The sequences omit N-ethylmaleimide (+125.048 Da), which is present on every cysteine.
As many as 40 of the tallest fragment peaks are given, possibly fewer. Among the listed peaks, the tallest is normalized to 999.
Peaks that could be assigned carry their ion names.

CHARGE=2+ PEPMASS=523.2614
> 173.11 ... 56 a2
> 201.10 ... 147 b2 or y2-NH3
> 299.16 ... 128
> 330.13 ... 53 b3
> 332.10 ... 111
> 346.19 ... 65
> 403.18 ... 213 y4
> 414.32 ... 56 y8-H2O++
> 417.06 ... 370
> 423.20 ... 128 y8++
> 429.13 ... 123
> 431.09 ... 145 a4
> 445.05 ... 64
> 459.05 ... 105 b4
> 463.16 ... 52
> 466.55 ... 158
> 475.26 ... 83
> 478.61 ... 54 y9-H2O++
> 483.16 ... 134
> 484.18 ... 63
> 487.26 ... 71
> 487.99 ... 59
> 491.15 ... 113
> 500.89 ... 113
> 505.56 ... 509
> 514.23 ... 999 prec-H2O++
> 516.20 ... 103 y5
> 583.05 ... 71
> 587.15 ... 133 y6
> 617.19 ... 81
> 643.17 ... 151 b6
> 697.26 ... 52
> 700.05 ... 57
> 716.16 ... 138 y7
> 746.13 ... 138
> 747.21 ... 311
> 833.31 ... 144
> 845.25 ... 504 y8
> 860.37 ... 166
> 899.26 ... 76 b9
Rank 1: AEEEAINAAK 0.99
Mods: none
Chemical formula: C43H72N12O18
Calculated mass: 1044.5088 Da
Intensity explained: 49%
Bond coverage: 6 of 9
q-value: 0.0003
Residues the ladder does not order: A1-E2, N7-A9

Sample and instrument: Proteins were digested with trypsin. MS/MS on Orbitrap Fusion Lumos, fragmentation by CID. MS2 resolution: low (0.5 m/z tolerance).